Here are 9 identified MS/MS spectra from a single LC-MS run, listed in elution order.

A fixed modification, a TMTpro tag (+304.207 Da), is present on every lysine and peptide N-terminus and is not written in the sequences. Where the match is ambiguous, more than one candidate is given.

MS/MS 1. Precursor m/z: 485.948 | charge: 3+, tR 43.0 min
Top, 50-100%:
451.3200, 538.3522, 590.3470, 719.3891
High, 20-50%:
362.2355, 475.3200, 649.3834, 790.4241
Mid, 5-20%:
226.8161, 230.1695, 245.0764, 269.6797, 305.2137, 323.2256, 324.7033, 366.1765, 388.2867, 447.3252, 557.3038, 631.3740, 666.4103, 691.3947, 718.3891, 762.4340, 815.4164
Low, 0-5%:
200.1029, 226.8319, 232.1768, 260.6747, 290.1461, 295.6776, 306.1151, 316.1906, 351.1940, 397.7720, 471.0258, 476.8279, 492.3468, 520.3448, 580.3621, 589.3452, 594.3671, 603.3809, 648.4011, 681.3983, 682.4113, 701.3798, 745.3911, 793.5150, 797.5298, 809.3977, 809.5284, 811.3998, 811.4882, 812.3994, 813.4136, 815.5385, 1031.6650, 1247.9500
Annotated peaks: y1 +K at 451.32; y2 +S at 538.35; y2^2 at 269.68; y3 +Q at 666.41; b1 +G at 362.24; b2 +L at 475.32; b3 +D at 590.35; b4 +E at 719.39; b5 +A at 790.42; y2-H2O at 520.34; y2-H2O^2 at 260.67; y3-H2O at 648.40; y3-NH3 at 649.38; y3-H2O^2 at 324.70; b4-H2O at 701.38; a2 at 447.33; a4 at 691.39; a5 at 762.43; internal AQ at 200.10; internal DE at 245.08; intact tag at 305.21
Interpretation: GLDEAQSK
Match confidence: 0.99
Alternatives: none found
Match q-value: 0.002

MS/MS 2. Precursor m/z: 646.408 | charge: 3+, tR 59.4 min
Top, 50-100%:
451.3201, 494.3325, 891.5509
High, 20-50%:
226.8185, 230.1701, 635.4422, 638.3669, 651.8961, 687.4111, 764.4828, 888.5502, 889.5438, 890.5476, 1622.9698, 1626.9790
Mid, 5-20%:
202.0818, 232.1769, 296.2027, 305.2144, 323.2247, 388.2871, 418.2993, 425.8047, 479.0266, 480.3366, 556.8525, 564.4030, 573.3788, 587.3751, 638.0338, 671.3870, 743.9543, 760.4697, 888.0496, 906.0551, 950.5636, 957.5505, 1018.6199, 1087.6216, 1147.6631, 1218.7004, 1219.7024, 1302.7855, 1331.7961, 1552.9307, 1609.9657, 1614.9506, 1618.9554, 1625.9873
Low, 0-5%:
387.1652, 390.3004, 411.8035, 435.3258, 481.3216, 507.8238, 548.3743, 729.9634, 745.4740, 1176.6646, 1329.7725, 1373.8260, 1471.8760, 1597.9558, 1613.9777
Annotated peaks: y1 +K at 451.32; y2 +I at 564.40; y3 +A at 635.44; y4 +E at 764.48; y5 +W at 950.56; y6 +H at 1087.62; y7^2 +K at 760.47; b1 +L at 418.30; b2^2 +K at 425.80; b3^2 +H at 494.33; b4^2 +W at 587.38; b5 +E at 1302.79; b5^2 at 651.90; b6 +A at 1373.83; b6^2 at 687.41; b7^2 +I at 743.95; a1 at 390.30; internal WEA at 387.17; intact tag at 305.21
Interpretation: LKHWEAIK
Match confidence: 0.99
Alternatives: none found
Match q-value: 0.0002

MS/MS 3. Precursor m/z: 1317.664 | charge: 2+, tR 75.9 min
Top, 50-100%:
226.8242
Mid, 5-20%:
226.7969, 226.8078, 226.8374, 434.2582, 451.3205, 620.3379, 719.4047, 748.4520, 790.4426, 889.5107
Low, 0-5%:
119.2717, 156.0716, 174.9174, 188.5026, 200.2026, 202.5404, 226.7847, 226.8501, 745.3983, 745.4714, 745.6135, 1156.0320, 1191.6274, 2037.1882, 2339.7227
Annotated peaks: y1 +K at 451.32; y4 +PAE at 748.45; b1 +E at 434.26; b2 +W at 620.34; b3 +V at 719.40; b4 +A at 790.44; b5 +V at 889.51
Interpretation: EWVAVYYDNPDETPAEK
Match confidence: 0.90
Alternatives: none found
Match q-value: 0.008

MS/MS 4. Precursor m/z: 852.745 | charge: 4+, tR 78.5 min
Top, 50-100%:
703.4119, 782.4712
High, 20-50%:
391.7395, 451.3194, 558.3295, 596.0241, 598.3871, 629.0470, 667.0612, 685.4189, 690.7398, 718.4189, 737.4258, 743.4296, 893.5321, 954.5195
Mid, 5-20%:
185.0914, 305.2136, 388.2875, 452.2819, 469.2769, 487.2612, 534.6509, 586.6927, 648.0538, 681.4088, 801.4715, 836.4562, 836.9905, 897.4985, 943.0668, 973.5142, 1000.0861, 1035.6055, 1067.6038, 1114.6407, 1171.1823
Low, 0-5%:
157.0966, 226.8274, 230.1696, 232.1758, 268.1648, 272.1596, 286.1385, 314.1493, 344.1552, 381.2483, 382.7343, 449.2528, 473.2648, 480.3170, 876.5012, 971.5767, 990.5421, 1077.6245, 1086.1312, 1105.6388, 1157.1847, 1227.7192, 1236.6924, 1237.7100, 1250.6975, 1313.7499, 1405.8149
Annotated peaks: y1 +K at 451.32; y2 +F at 598.39; y3 +S at 685.42; y4 +P at 782.47; y4^2 at 391.74; y5 +D at 897.50; y5^2 at 449.25; y6 +G at 954.52; y7 +I at 1067.60; y9 +GL at 1237.71; b1 +F at 452.28; b5 at 836.46; b6 +H at 973.51; b6^2 at 487.26; b7 +K at 1405.81; b7^2 at 703.41; b7^3 at 469.28; b9^2 +PV at 801.47; b9^3 at 534.65; b10^2 +A at 836.99; b10^3 at 558.33; b11^2 +L at 893.53; b11^3 at 596.02; b12^2 +V at 943.07; b12^3 at 629.05; b13^2 +G at 971.58; b13^3 at 648.05; b14^2 +G at 1000.09; b14^3 at 667.06; b15^2 +A at 1035.61; b15^3 at 690.74; b16^2 +T at 1086.13; b17^2 +G at 1114.64; b17^3 at 743.43; b18^2 +L at 1171.18; b19^2 +I at 1227.72; b21^2 +GD at 1313.75; y4-H2O^2 at 382.73; b16-NH3^2 at 1077.62; b17-H2O^2 at 1105.64; internal VG at 157.10; internal PS at 185.09; internal PVA at 268.16; internal TGL at 272.16; internal IGD at 286.14; internal PVAL at 381.25; internal PVALV at 480.32; intact tag at 305.21
Interpretation: FQQAGHKPVALVGGATGLIGDPSFK
Match confidence: 0.99
Alternatives: none found
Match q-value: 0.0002

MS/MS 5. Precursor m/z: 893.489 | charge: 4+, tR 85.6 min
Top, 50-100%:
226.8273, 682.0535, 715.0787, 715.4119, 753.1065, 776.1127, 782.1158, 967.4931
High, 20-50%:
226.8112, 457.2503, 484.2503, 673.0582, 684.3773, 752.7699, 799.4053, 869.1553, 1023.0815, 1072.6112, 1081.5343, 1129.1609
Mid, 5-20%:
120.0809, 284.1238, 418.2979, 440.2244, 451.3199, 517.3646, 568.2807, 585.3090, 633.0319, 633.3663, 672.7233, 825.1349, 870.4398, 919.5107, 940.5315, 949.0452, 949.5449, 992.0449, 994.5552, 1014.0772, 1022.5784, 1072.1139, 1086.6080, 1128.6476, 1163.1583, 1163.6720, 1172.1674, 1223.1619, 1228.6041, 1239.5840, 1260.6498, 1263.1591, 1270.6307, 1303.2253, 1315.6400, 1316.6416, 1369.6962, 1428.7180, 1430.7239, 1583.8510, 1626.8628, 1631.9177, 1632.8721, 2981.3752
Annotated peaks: y4 at 457.25; y5 +Q at 585.31; y6 +V at 684.38; y7 +D at 799.41; y8 +A at 870.44; y9 +P at 967.49; y9^2 at 484.25; y10 +N at 1081.53; y11 +F at 1228.60; y12 +S at 1315.64; y13 +L at 1428.72; b12^2 at 949.05; b12^3 at 633.03; b13^2 +F at 1022.58; b13^3 at 682.05; b14^2 +V at 1072.11; b14^3 at 715.08; b15^2 +L at 1128.65; b15^3 at 752.77; b16^2 +S at 1172.17; y4-NH3 at 440.22; y5-NH3 at 568.28; b12-NH3^2 at 940.53; b16-H2O^2 at 1163.16; internal PAD at 284.12; imm F at 120.08; b12^3 13C at 633.37; b14^3 13C at 715.41; b15^3 13C at 753.11; b12^2 13C at 949.54; b14^2 13C at 1072.61; y12 13C at 1316.64
Interpretation: AVRTEGKQSPFSFVLSFNPADVQPNAR
Match confidence: 0.90
Alternatives: none found
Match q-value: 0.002

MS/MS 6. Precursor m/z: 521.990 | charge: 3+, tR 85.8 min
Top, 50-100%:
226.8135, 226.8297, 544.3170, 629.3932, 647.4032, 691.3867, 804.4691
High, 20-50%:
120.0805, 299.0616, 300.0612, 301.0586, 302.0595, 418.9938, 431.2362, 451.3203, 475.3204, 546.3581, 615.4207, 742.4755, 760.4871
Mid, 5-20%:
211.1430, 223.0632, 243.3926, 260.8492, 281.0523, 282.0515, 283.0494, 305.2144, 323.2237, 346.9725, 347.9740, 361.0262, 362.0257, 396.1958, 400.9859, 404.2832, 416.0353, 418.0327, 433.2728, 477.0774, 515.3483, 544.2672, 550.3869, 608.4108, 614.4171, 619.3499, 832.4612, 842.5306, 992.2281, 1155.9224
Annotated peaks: y3 +QQR at 431.24; y4 +L at 544.32; y5 +F at 691.39; y6 +L at 804.47; b1 +V at 404.28; b2 +A at 475.32; b3 +A at 546.36; b4 +T at 647.40; b5 +I at 760.49; b4-H2O at 629.39; b5-H2O at 742.48; imm F at 120.08; intact tag at 305.21
Interpretation: VAATILFLQQR
Match confidence: 0.99
Alternatives: none found
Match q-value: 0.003

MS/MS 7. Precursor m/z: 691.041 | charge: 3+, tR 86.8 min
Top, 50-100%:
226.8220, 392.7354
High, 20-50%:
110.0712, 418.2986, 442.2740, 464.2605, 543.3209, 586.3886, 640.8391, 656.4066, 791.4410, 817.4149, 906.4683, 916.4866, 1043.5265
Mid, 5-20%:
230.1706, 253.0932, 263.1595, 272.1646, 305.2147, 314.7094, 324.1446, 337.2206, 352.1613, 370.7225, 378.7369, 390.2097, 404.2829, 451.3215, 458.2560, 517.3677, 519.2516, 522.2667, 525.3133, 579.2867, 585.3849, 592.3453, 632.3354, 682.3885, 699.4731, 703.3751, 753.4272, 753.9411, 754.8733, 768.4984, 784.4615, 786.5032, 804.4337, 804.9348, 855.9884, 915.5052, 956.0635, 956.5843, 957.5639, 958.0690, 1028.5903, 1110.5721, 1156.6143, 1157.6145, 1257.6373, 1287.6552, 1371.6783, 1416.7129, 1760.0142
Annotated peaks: y4 at 464.26; y5 +D at 579.29; y7 +VL at 791.44; y8 +D at 906.47; y9 +H at 1043.53; y9^2 at 522.27; y10 +L at 1156.61; y11 +M at 1287.66; b1 +H at 442.27; b2 +T at 543.32; b2^2 at 272.16; b3 +I at 656.41; b4 +Q at 784.46; b4^2 at 392.74; b5 +M at 915.51; b5^2 at 458.26; b6 +L at 1028.59; b8^2 +HD at 640.84; b11^2 +VLD at 804.43; b2-H2O at 525.31; b2-H2O^2 at 263.16; internal HD at 253.09; internal HDV at 352.16; imm H at 110.07; intact tag at 305.21; b11^2 13C at 804.93; y10 13C at 1157.61
Interpretation: HTIQMLHDVLDAFAR
Match confidence: 0.99
Alternatives: none found
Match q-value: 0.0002
Another precursor seems to contribute: LPALSLGLWHNFGHVNALESQR/4 at m/z 691.63, with y3 at 390.21; y4 at 519.25; b3 at 586.39; y5 at 632.34; b4 at 699.47; y6 at 703.38; b5 at 786.50; y7 at 817.41; y8 at 916.49; y10 at 1110.57; y11 at 1257.64; y12 at 1371.68

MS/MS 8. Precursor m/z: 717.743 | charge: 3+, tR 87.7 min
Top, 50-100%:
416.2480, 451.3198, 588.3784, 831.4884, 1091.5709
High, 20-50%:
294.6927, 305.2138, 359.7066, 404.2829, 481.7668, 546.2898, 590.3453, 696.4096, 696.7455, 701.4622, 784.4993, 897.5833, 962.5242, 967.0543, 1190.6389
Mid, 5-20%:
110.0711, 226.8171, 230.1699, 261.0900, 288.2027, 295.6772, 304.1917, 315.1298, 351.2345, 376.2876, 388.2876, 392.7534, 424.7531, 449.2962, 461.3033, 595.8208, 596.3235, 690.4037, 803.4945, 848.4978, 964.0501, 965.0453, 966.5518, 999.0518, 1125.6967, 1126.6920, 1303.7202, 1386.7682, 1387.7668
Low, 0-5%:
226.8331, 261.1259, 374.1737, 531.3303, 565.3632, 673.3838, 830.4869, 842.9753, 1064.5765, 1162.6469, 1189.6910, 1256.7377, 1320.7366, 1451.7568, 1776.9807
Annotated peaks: y1 +K at 451.32; y2 +H at 588.38; y2^2 at 294.69; y3 +L at 701.46; y3^2 at 351.23; y4 +M(+15.99) at 848.50; y4^2 at 424.75; y7 +EVL at 1189.69; y8 +M at 1320.74; b1 +V at 404.28; b2 +G at 461.30; b3 +E at 590.35; b5 +QL at 831.49; b6 +M at 962.52; b7 +E at 1091.57; b8 +V at 1190.64; b9 +L at 1303.72; y4-CH4SO at 784.50; y4-H2O at 830.49; y4-CH4SO^2 at 392.75; y5-CH4SO at 897.58; y7-CH4SO at 1125.70; y8-CH4SO at 1256.74; b10-CH4SO at 1386.77; a1 at 376.29; a5 at 803.49; a8 at 1162.65; p-CH4SO^3 at 696.41; internal ME at 261.09; internal LM(+15.99) at 261.13; internal GEQ at 315.13; internal LME at 374.17; imm H at 110.07; intact tag at 305.21; p-CH4SO^3 13C at 696.75; y7-CH4SO 13C at 1126.69; b10-CH4SO 13C at 1387.77
Interpretation: VGEQLMEVLM(+15.99)LHK
Match confidence: 0.99
Alternatives: none found
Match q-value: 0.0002

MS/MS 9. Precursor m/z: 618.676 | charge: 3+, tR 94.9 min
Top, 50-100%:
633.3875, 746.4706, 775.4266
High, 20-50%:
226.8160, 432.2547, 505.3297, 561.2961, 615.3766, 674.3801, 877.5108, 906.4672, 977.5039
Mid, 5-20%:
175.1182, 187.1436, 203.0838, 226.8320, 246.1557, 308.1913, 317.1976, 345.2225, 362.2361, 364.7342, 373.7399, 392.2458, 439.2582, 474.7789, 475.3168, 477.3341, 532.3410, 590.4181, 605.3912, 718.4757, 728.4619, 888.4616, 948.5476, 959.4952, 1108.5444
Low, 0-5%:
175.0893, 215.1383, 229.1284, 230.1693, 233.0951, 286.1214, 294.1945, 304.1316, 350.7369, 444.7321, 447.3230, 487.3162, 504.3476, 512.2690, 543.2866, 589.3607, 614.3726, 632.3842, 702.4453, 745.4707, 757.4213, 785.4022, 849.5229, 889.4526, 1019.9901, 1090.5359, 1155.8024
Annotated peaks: y1 +R at 175.12; y2 +A at 246.16; y3 +V at 345.22; y4 +S at 432.25; y5 +E at 561.30; y6 +L at 674.38; y7 +T at 775.43; y8 +M at 906.47; y9 +A at 977.50; y10 +M at 1108.54; b1 +G at 362.24; b2 +L at 475.32; b3 +G at 532.34; b4 +T at 633.39; b5 +L at 746.47; b6 +M at 877.51; b7 +A at 948.55; y2-NH3 at 229.13; y5-H2O at 543.29; y7-H2O at 757.42; y8-H2O at 888.46; y8-H2O^2 at 444.73; y9-H2O at 959.50; y10-H2O at 1090.54; b4-H2O at 615.38; b5-H2O at 728.46; a2 at 447.32; a3 at 504.35; a4 at 605.39; a5 at 718.48; internal MA-CO at 175.09; internal TL-CO at 187.14; internal MA at 203.08; internal TL at 215.14; internal MT at 233.10; internal AMT-H2O at 286.12; internal AMT at 304.13
Interpretation: GLGTLMAMTLESVAR
Match confidence: 0.99
Alternatives: none found
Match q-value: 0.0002

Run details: The peptides come from proteins digested with trypsin. What were the spectra measured on? Orbitrap Fusion Lumos.